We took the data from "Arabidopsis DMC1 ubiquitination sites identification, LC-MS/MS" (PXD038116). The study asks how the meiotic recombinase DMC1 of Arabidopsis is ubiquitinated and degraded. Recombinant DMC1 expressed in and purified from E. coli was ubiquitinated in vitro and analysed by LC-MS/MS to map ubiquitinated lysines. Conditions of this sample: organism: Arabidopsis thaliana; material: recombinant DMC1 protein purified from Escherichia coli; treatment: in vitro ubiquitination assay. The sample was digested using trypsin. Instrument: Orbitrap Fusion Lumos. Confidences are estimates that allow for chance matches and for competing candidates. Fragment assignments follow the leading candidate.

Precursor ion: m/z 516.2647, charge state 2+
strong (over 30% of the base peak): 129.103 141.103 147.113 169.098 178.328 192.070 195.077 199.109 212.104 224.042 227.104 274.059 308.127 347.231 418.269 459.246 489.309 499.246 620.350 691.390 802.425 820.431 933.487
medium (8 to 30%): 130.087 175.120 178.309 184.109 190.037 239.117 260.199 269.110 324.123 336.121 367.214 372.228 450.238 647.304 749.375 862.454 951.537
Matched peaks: 489.309 is y5, 129.103 is y1-H2O, 691.390 is y7, 459.246 is y9++, 620.350 is y6, 227.104 is internal PE, 820.431 is y8, 147.113 is y1, 195.077 is b2-NH3, 802.425 is y8-H2O, 199.109 is internal PE-CO, 418.269 is y4, 347.231 is y3, 212.104 is b2, 260.199 is y2, 324.123 is b3-NH3, 130.087 is y1-NH3, 450.238 is y9-H2O++, 184.109 is a2
Likeliest peptide: NPEAMAASLK
Reliability: 99%
PTMs: none; Formula: C43H74N12O15S; Theoretical neutral mass: 1030.5117 Da; Neutral mass: 1030.515 Da; Stretches of unproven order: none